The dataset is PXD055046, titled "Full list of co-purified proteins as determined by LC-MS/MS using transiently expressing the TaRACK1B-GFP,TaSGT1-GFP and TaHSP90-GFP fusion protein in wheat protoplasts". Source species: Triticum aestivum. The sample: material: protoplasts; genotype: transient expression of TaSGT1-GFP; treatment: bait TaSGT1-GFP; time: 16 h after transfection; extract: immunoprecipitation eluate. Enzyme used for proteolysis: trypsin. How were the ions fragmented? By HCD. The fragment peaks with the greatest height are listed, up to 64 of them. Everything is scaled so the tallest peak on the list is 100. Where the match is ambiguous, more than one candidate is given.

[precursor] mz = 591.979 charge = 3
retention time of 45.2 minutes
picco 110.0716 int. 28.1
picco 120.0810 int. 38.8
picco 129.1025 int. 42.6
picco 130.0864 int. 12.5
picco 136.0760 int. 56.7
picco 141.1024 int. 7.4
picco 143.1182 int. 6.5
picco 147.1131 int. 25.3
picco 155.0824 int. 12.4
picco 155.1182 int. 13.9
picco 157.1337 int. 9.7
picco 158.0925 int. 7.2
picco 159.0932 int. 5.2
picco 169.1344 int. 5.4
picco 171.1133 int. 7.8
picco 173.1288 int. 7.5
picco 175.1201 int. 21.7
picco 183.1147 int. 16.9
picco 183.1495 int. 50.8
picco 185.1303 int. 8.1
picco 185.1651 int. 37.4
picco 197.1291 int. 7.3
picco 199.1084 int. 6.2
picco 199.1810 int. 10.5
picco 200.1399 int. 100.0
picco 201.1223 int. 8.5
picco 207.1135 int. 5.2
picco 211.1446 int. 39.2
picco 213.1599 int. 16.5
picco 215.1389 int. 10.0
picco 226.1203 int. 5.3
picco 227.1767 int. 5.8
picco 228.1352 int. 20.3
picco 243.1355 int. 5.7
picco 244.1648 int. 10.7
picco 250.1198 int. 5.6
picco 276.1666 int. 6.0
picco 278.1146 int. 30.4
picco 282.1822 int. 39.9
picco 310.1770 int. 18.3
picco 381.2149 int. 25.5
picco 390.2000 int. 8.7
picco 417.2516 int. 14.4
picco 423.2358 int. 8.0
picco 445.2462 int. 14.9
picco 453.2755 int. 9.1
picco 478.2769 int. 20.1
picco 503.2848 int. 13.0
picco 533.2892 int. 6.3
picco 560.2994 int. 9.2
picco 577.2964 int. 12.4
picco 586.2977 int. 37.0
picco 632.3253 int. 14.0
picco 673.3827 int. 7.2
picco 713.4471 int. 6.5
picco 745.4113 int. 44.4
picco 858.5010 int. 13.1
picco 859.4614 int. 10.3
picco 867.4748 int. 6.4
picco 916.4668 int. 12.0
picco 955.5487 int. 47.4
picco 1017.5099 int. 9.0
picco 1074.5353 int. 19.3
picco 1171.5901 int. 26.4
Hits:
#1 LVYNLPGTGGELHFTR (99%)
Elemental formula: C81H124N22O23 | Calculated mass: 1772.9210 Da | Explained intensity: 30% | Measured neutral mass: 1772.915 Da
Fragment matches: 136.0760 = immonium Y, 120.0810 = immonium F, 185.1651 = a2, 586.2977 = y11(2+), 110.0716 = immonium H, 1171.5901 = y11, 175.1201 = y1, 1074.5353 = y10, 213.1599 = b2, 577.2964 = y11-H2O(2+), 916.4668 = y8, 560.2994 = y4, 1017.5099 = y9, 423.2358 = y3, 158.0925 = y1-NH3, 673.3827 = y5, 276.1666 = y2